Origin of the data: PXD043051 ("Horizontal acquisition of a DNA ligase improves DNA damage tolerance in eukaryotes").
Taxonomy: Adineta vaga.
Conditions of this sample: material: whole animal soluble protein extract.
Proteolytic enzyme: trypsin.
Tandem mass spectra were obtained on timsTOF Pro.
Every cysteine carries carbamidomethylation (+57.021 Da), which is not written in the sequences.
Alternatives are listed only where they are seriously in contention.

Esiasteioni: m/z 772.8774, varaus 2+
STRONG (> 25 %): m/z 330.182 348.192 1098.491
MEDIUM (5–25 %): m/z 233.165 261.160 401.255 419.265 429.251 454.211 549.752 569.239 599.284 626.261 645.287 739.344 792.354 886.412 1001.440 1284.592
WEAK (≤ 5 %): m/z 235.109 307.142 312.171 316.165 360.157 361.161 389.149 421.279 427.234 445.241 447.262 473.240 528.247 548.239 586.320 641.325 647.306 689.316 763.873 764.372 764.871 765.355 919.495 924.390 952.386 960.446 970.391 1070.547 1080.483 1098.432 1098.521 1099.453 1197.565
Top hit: LFSVPDFIGDFCK
Estimated probability: 99%
PTMs: only the fixed ones
Monoisotopic mass: 1543.7381 Da
Precursor neutral mass: 1543.740 Da
Peak annotations:
* 233.165 = a2
* 235.109 = internal FS
* 261.160 = b2
* 307.142 = y2
* 330.182 = b3-H2O
* 348.192 = b3
* 360.157 = internal PDF
* 419.265 = a4
* 429.251 = b4-H2O
* 447.262 = b4
* 454.211 = y3
* 473.240 = internal PDFI
* 549.752 = y9++
* 569.239 = y4
* 599.284 = y10++
* 626.261 = y5
* 641.325 = b6-H2O
* 645.287 = internal PDFIGD
* 739.344 = y6
* 763.873 = parent-H2O++
* 764.372 = parent-H2O++ iso1
* 764.871 = parent-H2O++ iso2
* 886.412 = y7
* 919.495 = b8
* 1001.440 = y8
* 1080.483 = y9-H2O
* 1098.491 = y9
* 1197.565 = y10
* 1284.592 = y11